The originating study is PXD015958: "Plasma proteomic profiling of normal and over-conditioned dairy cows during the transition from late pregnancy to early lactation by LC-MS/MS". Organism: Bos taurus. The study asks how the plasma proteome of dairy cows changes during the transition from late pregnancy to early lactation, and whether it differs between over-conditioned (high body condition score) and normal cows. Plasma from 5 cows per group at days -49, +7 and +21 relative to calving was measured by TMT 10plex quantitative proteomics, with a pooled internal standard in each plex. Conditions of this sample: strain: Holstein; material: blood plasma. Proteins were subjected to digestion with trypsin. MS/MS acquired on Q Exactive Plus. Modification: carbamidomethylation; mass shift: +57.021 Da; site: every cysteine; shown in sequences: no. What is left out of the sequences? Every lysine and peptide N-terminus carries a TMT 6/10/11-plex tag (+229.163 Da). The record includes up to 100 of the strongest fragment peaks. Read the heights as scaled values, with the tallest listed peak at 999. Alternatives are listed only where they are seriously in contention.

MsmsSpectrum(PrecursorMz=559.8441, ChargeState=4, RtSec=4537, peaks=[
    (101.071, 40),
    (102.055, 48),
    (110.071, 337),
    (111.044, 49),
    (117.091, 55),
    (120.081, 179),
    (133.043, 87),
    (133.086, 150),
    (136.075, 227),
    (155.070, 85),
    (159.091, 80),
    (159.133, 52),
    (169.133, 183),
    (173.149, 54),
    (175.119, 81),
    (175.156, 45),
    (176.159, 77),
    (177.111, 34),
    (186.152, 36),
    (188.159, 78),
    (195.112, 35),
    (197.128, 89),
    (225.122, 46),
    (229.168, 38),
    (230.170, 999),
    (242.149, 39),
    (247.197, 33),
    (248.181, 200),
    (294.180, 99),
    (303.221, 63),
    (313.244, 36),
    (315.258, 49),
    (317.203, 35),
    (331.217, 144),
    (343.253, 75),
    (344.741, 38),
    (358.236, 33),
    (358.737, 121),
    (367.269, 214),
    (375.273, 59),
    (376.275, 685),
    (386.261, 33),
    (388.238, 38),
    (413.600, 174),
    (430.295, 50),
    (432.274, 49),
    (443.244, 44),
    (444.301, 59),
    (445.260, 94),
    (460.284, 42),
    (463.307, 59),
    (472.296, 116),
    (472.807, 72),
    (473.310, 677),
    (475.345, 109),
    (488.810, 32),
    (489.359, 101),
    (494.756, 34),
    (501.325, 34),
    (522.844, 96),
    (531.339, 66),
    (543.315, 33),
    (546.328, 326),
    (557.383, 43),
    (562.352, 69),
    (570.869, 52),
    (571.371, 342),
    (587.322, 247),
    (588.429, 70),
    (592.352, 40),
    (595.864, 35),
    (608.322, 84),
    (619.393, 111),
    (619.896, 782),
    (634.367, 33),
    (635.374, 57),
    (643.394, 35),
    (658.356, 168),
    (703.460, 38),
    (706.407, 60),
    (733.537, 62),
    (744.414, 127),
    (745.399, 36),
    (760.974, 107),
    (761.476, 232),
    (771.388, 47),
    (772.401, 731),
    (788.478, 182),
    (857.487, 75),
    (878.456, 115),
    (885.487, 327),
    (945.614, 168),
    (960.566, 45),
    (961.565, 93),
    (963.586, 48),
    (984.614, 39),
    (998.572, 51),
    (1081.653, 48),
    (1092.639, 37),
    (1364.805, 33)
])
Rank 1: IEDANLIPPVPDKK [0.99]
PTMs: only the fixed ones | Chemical formula: C94[13C]12H177N20[15N]3O28 | Precursor mass error: +1.2 ppm | Explained intensity: 53% | Backbone bonds with an ion: 12 of 13 | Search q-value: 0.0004 | Measured neutral mass: 2235.347 Da
What each peak is:
imm(E)	102.055
int. PV-CO	169.133
int. PP	195.112
int. PV	197.128
whole tag	230.170
int. PPV	294.180
a(1)	315.258
b(1)	343.253
y(2)^2	367.269
y(1)	376.275
y(7)^3	413.600
a(2)	444.301
b(2)	472.296
y(4)^2	473.310
y(5)^2	522.844
y(6)^2	571.371
b(3)	587.322
y(7)^2	619.896
b(4)	658.356
y(2)	733.537
b(5)	772.401
a(6)	857.487
b(6)	885.487
y(4)	945.614
b(7)	998.572